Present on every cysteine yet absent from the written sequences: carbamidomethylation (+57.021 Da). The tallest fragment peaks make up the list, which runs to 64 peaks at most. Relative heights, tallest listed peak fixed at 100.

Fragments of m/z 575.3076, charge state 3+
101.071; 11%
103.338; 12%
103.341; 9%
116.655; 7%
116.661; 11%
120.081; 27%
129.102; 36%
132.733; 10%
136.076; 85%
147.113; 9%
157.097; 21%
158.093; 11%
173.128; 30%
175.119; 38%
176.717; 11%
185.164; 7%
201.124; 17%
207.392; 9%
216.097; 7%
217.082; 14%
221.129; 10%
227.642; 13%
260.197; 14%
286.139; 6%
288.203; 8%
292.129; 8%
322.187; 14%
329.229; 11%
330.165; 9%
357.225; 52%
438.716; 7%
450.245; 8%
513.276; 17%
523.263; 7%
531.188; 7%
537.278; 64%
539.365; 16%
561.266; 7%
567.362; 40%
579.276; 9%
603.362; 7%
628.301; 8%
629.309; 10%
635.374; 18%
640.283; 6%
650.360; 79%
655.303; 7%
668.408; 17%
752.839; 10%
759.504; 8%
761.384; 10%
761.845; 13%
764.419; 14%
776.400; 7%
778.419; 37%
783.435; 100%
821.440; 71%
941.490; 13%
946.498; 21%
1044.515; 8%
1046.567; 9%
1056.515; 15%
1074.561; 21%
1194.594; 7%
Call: RTVPITDYQLSQFR, 0.99
Modified residues: none | Calculated mass: 1722.9053 Da | Precursor mass error: -2.5 ppm | Neutral mass: 1722.901 Da | Order not shown by the fragments: R1-V3
Fragment matches:
immonium Q: 101.071
immonium F: 120.081
immonium Y: 136.076
y1-NH3: 158.093
internal TV-CO: 173.128
y1: 175.119
internal TV: 201.124
internal SQ: 216.097
internal TD: 217.082
b4²⁺: 227.642
internal YQ: 292.129
y2: 322.187
a3: 329.229
internal ITD: 330.165
b3: 357.225
y3: 450.245
y4: 537.278
a5: 539.365
b5: 567.362
y9²⁺: 579.276
y5: 650.360
b6: 668.408
y6: 778.419
b7: 783.435
y7: 941.490
b8: 946.498
a9: 1046.567
y8: 1056.515
b9: 1074.561

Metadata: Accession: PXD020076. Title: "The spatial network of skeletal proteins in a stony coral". Taxonomy: Stylophora pistillata. Bleached skeletal powder cross-linked with BS3 (5 or 10 mM), decalcified in 0.5 M EDTA into soluble and insoluble fractions, SDS-PAGE stacked, in-gel trypsin digestion; C18 reversed-phase LC-MS/MS on Q Exactive HF, cross-link search. The proteins had been digested by trypsin. What were the spectra measured on? Q Exactive HF.